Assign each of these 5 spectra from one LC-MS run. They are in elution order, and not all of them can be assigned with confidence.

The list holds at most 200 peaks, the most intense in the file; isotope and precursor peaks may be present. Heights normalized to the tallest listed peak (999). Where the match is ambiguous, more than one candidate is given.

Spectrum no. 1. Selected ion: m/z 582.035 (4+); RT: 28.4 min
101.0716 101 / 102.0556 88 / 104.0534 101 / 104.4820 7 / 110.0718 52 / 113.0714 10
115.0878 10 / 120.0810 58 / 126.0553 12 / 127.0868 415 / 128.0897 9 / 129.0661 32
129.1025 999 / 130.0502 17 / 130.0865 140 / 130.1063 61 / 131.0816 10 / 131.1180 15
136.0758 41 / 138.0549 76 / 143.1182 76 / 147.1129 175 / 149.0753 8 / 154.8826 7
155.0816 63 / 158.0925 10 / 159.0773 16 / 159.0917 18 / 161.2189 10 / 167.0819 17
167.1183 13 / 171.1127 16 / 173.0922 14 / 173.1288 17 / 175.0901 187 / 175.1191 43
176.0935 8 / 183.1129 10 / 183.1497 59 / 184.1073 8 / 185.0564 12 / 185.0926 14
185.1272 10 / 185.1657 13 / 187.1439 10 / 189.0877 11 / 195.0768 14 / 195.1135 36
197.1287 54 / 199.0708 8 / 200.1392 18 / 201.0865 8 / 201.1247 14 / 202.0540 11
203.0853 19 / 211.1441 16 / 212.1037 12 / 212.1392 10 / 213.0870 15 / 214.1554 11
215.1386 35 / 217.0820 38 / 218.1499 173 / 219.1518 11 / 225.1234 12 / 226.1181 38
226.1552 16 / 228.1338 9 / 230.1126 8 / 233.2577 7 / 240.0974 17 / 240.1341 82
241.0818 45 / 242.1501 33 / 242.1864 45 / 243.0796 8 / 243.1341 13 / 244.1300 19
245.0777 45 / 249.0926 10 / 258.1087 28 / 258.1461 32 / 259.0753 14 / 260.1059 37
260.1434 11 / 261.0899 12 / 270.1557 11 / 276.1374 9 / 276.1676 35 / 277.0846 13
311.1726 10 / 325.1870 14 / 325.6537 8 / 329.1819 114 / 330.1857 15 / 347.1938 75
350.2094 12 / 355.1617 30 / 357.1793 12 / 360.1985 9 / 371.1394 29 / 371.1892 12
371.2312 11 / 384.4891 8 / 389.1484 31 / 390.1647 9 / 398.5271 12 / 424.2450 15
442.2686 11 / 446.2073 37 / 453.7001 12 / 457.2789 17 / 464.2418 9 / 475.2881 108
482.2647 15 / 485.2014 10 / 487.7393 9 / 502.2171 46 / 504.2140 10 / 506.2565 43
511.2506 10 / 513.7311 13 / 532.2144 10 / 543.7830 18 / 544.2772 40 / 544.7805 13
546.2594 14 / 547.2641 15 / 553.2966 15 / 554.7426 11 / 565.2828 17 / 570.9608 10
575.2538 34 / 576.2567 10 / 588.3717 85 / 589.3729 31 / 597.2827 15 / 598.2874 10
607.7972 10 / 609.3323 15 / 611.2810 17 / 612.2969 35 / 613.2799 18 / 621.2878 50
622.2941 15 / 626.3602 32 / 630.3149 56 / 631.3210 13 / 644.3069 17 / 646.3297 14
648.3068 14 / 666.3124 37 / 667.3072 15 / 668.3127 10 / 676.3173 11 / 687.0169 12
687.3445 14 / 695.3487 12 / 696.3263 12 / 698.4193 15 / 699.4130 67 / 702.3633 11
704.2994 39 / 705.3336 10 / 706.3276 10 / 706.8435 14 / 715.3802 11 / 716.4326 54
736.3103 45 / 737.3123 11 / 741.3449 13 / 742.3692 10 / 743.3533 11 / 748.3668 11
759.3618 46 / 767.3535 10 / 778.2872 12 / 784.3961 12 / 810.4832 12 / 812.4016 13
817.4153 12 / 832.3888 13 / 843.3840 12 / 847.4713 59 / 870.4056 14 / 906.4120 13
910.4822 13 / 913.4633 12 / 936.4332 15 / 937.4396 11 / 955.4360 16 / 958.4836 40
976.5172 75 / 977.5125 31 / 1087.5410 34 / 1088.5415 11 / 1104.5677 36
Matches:
* AMKDEEKM[Oxidation]EIQEMQLKEAK (50%)
* AMKDEEKM[Oxidation]ELQEMQLKEAK (50%)
The I/L forms fit the peaks equally well.
Peaks accounted for, assuming the first:
129.1025: y1-H2O
175.0901: a2
147.1129: y1
218.1499: y2
130.0865: y1-NH3
329.1819: y3-H2O
475.2881: y4
104.0534: imm M
101.0716: imm Q
102.0556: imm E
588.3717: y5
976.5172: y8
347.1938: y3
699.4130: y6-NH3
130.1063: y1-H2O isotope
847.4713: y7
716.4326: y6
502.2171: internal KDEE
544.2772: y9-NH3^2+
704.2994: b6
446.2073: b4
1104.5677: y9
575.2538: b5
1087.5410: y9-NH3
589.3729: y5 isotope
389.1484: internal QEM
977.5125: y8 isotope
371.1394: internal QEM-H2O
203.0853: b2
543.7830: y9-H2O^2+
200.1392: y2-H2O
457.2789: y4-H2O
611.2810: b10^2+
698.4193: y6-H2O
424.2450: y7^2+
609.3323: y10^2+
330.1857: y3-H2O isotope
201.1247: y2-NH3
832.3888: b7
544.7805: y9-NH3^2+ isotope
350.2094: y6-NH3^2+
371.2312: internal LKE
1088.5415: y9-NH3 isotope
219.1518: y2 isotope
554.7426: b9^2+
442.2686: internal LKEA
504.2140: internal MKDE
576.2567: b5 isotope
176.0935: a2 isotope

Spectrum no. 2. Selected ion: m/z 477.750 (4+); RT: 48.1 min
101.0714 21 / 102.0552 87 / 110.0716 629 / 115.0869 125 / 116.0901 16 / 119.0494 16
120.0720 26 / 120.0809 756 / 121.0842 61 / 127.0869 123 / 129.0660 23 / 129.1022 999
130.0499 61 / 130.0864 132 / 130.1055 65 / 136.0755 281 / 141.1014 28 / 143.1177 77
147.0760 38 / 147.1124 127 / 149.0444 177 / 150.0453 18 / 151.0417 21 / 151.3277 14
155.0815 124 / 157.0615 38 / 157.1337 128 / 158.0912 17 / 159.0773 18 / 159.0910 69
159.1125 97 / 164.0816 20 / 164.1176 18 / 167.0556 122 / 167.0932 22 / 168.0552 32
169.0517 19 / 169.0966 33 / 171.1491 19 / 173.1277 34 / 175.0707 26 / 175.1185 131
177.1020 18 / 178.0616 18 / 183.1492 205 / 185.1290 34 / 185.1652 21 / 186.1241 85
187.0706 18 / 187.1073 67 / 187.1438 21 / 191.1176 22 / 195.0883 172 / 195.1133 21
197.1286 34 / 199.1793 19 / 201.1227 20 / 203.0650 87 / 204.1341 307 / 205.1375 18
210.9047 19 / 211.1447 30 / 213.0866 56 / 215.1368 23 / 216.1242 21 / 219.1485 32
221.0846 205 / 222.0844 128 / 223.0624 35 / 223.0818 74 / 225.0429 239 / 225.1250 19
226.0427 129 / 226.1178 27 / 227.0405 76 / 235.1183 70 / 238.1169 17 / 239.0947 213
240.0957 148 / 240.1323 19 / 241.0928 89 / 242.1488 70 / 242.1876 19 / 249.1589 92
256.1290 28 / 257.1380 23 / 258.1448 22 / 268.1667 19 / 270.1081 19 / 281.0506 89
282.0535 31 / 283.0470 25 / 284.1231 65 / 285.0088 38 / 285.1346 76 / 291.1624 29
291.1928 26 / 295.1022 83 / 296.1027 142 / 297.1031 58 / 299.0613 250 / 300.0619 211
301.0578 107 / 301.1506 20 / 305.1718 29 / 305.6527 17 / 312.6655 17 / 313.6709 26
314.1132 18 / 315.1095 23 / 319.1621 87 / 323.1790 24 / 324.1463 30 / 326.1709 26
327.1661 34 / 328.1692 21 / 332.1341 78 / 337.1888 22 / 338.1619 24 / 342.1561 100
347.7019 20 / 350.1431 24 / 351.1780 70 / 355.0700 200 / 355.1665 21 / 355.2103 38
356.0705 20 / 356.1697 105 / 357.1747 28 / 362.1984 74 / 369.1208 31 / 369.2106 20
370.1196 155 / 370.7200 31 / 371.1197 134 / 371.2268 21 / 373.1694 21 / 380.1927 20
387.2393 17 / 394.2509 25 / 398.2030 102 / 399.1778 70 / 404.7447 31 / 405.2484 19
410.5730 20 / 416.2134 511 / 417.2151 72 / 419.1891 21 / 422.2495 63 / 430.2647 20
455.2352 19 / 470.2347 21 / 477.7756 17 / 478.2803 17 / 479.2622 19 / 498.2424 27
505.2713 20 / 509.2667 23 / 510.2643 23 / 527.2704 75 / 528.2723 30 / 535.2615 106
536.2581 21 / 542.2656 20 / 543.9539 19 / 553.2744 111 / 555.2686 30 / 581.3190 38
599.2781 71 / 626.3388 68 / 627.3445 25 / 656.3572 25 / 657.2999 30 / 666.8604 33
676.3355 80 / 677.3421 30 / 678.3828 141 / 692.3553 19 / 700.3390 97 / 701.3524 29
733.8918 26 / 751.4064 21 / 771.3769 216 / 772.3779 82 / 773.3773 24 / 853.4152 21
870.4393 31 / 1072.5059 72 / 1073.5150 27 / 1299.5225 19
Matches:
* VKGHFGPIN[Deamidated]SVAFHPDGK (99%)
Theoretical neutral mass: 1906.9690 Da; Order taken from the database: V1-H4, F5-G6, N9-S10
Peaks accounted for:
129.1022: y1-H2O
120.0809: imm F
110.0716: imm H
416.2134: y4
204.1341: y2
771.3769: y7
130.0864: y1-NH3
147.1124: y1
553.2744: y5
535.2615: y5-H2O
356.1697: internal AFH
398.2030: y4-H2O
342.1561: y6-NH3^2+
700.3390: y6
319.1621: y3
186.1241: y2-H2O
772.3779: y7 isotope
362.1984: b7^2+
1072.5059: y10
417.2151: y4 isotope
399.1778: internal GHFG
626.3388: b6
187.1073: y2-NH3
130.1055: y1-H2O isotope
422.2495: b4
121.0842: imm F isotope
870.4393: y8
211.1447: b2-NH3
357.1747: internal AFH isotope
1073.5150: y10 isotope
326.1709: internal PIN[Deamidated]
313.6709: b6^2+
627.3445: b6 isotope
773.3773: y7 2nd isotope
323.1790: internal KGH
350.1431: internal HPD
258.1448: internal SVA
470.2347: y9-H2O^2+
853.4152: y8-NH3
373.1694: internal N[Deamidated]SVA
301.1506: y3-H2O
455.2352: internal VAFH
270.1081: internal PDG
268.1667: b3-NH3
240.1323: internal SVA-H2O
205.1375: y2 isotope

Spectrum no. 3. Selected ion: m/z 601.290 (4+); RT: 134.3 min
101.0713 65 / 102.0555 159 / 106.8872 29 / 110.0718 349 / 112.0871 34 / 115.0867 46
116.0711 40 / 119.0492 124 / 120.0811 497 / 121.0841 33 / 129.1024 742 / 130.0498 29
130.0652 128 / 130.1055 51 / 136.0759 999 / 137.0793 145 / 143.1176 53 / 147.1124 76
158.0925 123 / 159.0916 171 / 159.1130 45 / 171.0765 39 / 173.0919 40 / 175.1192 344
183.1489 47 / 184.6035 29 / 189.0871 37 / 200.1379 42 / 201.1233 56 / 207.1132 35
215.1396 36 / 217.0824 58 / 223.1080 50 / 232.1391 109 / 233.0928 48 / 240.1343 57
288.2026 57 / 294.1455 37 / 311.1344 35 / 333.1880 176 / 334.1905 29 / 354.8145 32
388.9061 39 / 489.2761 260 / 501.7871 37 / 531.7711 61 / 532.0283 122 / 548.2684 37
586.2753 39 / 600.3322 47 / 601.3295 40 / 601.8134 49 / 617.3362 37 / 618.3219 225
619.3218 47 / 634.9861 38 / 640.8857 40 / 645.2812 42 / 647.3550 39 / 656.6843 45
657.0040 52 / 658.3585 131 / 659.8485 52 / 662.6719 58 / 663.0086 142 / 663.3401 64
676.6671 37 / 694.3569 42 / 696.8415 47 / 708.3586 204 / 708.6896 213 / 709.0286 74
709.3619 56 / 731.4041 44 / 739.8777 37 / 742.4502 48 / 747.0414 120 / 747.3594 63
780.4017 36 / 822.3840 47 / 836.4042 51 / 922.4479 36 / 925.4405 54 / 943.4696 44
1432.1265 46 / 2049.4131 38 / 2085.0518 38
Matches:
* YDHQ[Deamidated]REQELREWIEGVTGR (45%)
* YDHQREQ[Deamidated]ELREWIEGVTGR (40%)
* YDHQREQELREWIEGVTGR as its M+1 isotope (15%)
Peaks accounted for, assuming the first:
136.0759: imm Y
110.0718: imm H
175.1192: y1
489.2761: y5
618.3219: y6
333.1880: y3
159.0916: imm W
102.0555: imm E
137.0793: imm Y isotope
663.0086: y16^3+
658.3585: y11^2+
158.0925: y1-NH3
747.0414: y18^3+
232.1391: y2
101.0713: imm Q
663.3401: y16^3+ isotope
531.7711: y17^4+
201.1233: internal VT
619.3218: y6 isotope
731.4041: y7
112.0871: imm R-NH3
334.1905: y3 isotope

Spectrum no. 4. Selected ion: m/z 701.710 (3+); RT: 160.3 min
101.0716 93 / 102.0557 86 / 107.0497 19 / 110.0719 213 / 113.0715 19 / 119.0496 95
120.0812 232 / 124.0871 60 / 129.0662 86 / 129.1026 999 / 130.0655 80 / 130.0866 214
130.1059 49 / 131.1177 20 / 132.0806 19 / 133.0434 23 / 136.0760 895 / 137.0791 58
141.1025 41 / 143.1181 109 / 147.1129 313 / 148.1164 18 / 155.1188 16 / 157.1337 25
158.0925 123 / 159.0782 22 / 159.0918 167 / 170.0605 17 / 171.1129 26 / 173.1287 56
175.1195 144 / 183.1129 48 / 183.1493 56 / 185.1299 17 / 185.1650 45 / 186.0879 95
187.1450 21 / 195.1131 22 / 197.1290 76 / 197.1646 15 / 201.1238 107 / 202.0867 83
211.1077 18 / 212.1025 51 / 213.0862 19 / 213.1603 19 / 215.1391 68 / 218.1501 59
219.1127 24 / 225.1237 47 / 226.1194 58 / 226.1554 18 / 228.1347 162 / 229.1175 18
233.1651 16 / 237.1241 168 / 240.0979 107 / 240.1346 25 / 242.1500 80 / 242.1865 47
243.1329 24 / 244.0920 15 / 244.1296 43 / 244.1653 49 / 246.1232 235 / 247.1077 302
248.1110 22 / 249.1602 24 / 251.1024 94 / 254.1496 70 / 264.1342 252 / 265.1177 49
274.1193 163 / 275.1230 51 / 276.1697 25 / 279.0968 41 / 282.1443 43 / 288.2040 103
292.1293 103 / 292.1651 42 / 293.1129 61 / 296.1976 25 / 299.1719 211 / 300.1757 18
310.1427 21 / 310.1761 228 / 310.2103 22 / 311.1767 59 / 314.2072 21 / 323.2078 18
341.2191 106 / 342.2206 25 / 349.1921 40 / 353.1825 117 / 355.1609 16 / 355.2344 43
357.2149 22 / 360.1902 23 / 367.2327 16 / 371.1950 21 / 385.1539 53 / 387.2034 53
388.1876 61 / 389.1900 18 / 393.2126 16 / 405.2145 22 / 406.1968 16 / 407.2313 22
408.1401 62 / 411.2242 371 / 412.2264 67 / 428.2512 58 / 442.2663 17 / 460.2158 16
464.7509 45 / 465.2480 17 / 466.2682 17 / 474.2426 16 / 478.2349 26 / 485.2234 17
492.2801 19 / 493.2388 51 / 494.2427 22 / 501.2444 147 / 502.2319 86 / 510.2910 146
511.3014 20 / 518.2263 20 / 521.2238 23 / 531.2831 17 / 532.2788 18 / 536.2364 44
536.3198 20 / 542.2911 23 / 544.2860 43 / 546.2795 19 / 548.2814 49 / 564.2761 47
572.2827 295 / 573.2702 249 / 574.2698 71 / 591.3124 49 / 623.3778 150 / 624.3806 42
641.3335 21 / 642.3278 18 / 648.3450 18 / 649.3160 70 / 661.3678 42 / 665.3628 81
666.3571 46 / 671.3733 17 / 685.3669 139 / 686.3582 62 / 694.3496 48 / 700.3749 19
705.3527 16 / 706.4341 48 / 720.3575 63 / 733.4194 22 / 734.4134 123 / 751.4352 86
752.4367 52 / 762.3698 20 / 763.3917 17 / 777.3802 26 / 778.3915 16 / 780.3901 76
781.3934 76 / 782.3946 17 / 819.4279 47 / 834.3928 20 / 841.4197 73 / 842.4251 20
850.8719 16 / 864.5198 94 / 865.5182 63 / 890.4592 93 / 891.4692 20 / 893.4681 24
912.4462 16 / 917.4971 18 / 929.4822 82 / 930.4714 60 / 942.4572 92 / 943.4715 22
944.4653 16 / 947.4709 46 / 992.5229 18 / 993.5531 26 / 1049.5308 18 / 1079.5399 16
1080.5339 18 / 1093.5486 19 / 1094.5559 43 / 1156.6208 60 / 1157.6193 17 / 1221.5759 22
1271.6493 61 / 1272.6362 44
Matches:
* QYINAIKDYELQLVTYK as its M+1 isotope (90%)
Theoretical neutral mass: 2101.1096 Da; Order taken from the database: Q1-Y2, N4-K7
Peaks accounted for:
129.1026: y1-H2O
136.0760: imm Y
411.2242: y3
147.1129: y1
572.2827: b5-H2O
264.1342: a2
573.2702: b5-NH3
310.1761: y2
130.0866: y1-NH3
299.1719: internal INA
274.1193: b2-H2O
623.3778: y5
501.2444: b4-H2O
510.2910: y4
685.3669: b6-H2O
734.4134: y6-NH3
353.1825: internal ELQ-H2O
341.2191: internal QLV
292.1293: b2
864.5198: y7
101.0716: a1
102.0557: imm E
751.4352: y6
502.2319: b4-NH3
574.2698: b5-NH3 isotope
412.2264: y3 isotope
865.5182: y7 isotope
408.1401: internal DYE
1271.6493: y10
388.1876: b3-NH3
1156.6208: y9
311.1767: y2 isotope
428.2512: internal AIKD
137.0791: imm Y isotope
387.2034: b3-H2O
752.4367: y6 isotope
275.1230: b2-H2O isotope
130.1059: y1-H2O isotope
464.7509: b8-H2O^2+
536.2364: internal KDYE
355.2344: internal LQL
624.3806: y5 isotope
292.1651: y2-H2O
993.5531: y8
342.2206: internal QLV isotope
296.1976: internal LVT-H2O
521.2238: internal DYEL
1221.5759: b10-NH3
407.2313: b7-H2O^2+
405.2145: b3
357.2149: internal IKD
733.4194: y6-H2O
371.1950: internal ELQ
314.2072: internal LVT
546.2795: b9-H2O^2+
492.2801: y4-H2O
300.1757: internal INA isotope
389.1900: b3-NH3 isotope
148.1164: y1 isotope
465.2480: b8-H2O^2+ isotope
1157.6193: y9 isotope
442.2663: internal QLVT
393.2126: y3-H2O
406.1968: internal YEL

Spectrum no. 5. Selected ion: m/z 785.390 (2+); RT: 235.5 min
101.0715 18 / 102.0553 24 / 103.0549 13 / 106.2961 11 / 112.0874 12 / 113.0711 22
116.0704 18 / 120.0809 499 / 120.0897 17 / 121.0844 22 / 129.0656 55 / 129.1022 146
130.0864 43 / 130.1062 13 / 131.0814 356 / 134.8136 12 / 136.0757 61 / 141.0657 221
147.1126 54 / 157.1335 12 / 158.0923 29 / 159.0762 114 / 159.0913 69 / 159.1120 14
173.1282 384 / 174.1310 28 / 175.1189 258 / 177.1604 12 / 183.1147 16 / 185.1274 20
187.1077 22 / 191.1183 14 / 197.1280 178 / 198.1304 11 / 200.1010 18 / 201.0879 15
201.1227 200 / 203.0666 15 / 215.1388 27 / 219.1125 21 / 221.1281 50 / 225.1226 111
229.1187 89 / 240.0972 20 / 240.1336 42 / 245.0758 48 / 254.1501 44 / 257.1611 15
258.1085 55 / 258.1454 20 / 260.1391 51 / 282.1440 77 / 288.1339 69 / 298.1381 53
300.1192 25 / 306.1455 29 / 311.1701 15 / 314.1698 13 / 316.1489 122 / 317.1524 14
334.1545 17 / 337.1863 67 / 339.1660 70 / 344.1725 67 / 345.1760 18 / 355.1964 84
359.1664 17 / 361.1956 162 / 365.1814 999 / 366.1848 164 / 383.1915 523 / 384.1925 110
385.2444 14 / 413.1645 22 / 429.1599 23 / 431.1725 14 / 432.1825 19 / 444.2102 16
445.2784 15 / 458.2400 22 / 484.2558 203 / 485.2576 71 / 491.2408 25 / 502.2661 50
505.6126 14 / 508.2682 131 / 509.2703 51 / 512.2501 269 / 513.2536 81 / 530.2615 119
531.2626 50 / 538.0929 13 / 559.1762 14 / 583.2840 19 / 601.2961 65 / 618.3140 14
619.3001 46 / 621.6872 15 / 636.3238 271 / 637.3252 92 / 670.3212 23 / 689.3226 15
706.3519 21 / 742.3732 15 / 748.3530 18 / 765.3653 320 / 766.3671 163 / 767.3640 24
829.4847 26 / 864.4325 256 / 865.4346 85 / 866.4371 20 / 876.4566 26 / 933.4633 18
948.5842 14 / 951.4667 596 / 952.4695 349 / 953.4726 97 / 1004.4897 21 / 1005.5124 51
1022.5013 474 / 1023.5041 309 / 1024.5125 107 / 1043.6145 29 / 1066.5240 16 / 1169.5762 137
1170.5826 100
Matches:
* Q[Deamidated]IGTFASVEQFWR (99%)
Theoretical neutral mass: 1568.7623 Da; Order taken from the database: Q1-T4
Peaks accounted for:
951.4667: y7
383.1915: b4-H2O
120.0809: imm F
1022.5013: y8
131.0814: internal GT-CO
952.4695: y7 isotope
765.3653: y5
1023.5041: y8 isotope
636.3238: y4
175.1189: y1
864.4325: y6
141.0657: internal GT-H2O
201.1227: internal VE-CO
766.3671: y5 isotope
361.1956: y2
1169.5762: y9
508.2682: y3
316.1489: internal SVE
530.2615: b5-H2O
159.0762: internal GT
225.1226: b2-H2O
384.1925: b4-H2O isotope
1024.5125: y8 2nd isotope
1170.5826: y9 isotope
953.4726: y7 2nd isotope
637.3252: y4 isotope
229.1187: internal VE
865.4346: y6 isotope
282.1440: b3-H2O
159.0913: imm W
288.1339: internal GTF-H2O
344.1725: y2-NH3
601.2961: b6-H2O
258.1085: internal EQ
298.1381: internal SVE-H2O
509.2703: y3 isotope
531.2626: b5-H2O isotope
619.3001: b6
240.1336: internal ASV-H2O
158.0923: y1-NH3
306.1455: internal GTF
215.1388: a2
491.2408: y3-NH3
102.0553: a1
767.3640: y5 2nd isotope
187.1077: internal SV
121.0844: imm F isotope
1004.4897: y8-H2O
219.1125: internal FA
866.4371: y6 2nd isotope
240.0972: internal EQ-H2O
258.1454: internal ASV
933.4633: y7-H2O
345.1760: y2-NH3 isotope
101.0715: imm Q
334.1545: internal FW
444.2102: internal SVEQ
689.3226: b7-NH3
317.1524: internal SVE isotope
159.1120: internal SV-CO
618.3140: y4-H2O
191.1183: internal FA-CO
112.0874: imm R-NH3

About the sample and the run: Sample organism: Homo sapiens. The sample: material: primary fibroblasts; treatment: untreated control; extract: nuclear protein fraction; method: LC-MS/MS Q Exactive, data-dependent, label-free. The protein sample was treated with trypsin for digestion. MS2 fragmentation method: HCD.